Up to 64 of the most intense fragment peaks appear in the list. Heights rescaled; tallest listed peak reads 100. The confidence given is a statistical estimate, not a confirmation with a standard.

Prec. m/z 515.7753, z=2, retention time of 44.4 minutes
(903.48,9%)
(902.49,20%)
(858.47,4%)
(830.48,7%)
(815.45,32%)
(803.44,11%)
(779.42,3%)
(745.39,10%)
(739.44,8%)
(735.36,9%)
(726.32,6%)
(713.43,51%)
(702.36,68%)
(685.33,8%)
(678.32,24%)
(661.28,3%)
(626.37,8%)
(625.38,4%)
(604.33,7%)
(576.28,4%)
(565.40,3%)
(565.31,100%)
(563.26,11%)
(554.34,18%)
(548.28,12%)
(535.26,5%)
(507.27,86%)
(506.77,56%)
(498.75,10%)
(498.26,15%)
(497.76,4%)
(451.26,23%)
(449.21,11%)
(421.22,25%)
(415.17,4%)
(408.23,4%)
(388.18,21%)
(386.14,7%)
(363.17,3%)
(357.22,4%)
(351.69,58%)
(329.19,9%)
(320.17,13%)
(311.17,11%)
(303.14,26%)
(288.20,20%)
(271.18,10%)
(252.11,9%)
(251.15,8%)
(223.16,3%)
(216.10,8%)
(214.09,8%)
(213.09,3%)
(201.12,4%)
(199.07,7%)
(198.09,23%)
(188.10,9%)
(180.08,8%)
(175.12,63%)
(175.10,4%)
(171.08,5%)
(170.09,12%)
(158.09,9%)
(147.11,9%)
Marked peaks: y1-NH3+ (158.09), y1+ (175.12), a2+ (188.10), b2-H2O+ (198.09), b2-NH3+ (199.07), int SL (201.12), b2+ (216.10), int LH-CO (223.16), int LH (251.15), int HN (252.11), y2-NH3+ (271.18), y2+ (288.20), b3-H2O+ (311.17), y5++ (351.69), b6-H2O++ (363.17), y6++ (408.23), b4-NH3+ (449.21), y3+ (451.26), precursor-H2O++ (506.77), precursor-NH3++ (507.27), y4-NH3+ (548.28), b5-NH3+ (563.26), y4+ (565.31), y5-NH3+ (685.33), y5+ (702.36), b6-NH3+ (726.32), y6+ (815.45), y7+ (902.49)
Candidate peptides:
#1 QSLHNYLR | secure
PTMs: none
Formula: C45H71N15O13
Calculated mass: 1029.5356 Da
Explained intensity: 65%
Cleavages seen: 7 of 7
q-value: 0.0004
Protein match: Nucleolar protein 56 (Nop56, F7FCF9)
Protein's organism: Rattus norvegicus

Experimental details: The sample derives from Rattus norvegicus. Recorded for this sample: material: beta cell line (insulinoma cells); extract: anti-FLAG co-immunoprecipitate, on-bead tryptic digest. The digesting enzyme was trypsin. Instrument and fragmentation method: Q Exactive, HCD.